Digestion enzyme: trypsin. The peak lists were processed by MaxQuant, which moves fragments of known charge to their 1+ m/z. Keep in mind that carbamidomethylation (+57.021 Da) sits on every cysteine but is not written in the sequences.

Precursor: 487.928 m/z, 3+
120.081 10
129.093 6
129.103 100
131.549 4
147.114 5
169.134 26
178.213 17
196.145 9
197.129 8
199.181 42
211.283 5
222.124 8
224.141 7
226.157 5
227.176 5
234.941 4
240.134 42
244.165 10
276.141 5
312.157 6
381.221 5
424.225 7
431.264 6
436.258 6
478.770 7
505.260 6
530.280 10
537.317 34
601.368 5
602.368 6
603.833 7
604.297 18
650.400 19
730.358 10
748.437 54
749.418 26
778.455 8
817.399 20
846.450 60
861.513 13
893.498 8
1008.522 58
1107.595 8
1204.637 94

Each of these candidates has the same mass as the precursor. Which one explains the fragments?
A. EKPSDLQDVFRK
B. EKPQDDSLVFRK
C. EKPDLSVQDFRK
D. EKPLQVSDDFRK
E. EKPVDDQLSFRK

Option E: EKPVDDQLSFRK. b and y ions that find a matching peak: 3 for A, 3 for B, 3 for C, 3 for D and 8 for E.

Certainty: high, 99%
Annotation:
  120.081 imm(F)
  129.103 y1-18
  147.114 y1
  240.134 b2-18
  276.141 b5-18^2
  312.157 PVD internal
  381.221 y6-17^2
  436.258 b4-18
  537.317 y4
  650.400 y5
  778.455 y6
  893.498 y7
  1008.522 y8
  1107.595 y9
  1204.637 y10